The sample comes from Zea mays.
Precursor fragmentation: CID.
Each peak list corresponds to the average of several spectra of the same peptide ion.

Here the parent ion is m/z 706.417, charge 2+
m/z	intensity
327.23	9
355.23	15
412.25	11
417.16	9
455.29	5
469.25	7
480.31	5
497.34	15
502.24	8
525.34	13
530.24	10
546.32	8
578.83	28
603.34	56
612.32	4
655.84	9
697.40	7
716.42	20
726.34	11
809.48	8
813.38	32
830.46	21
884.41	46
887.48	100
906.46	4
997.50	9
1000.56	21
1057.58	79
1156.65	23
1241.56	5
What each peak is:
y_9	887.48
y_11	1057.58
y_6	603.34
y_12(2+)	578.83
y_12	1156.65
y_10	1000.56
y_8	830.46
y_7	716.42
b_4	355.23
a_6	497.34
b_6	525.34
b_5	412.25
a_4	327.23
b_9	809.48
y_5	546.32
p-H2O(2+)	697.40
Rank 1: VGVVGLGNIGSQIAK, probability 99%
PTMs: none; Molecular formula: C62H110N18O19; Cleavages seen: 8 of 14; Order taken from the database: V1-V3, S11-K15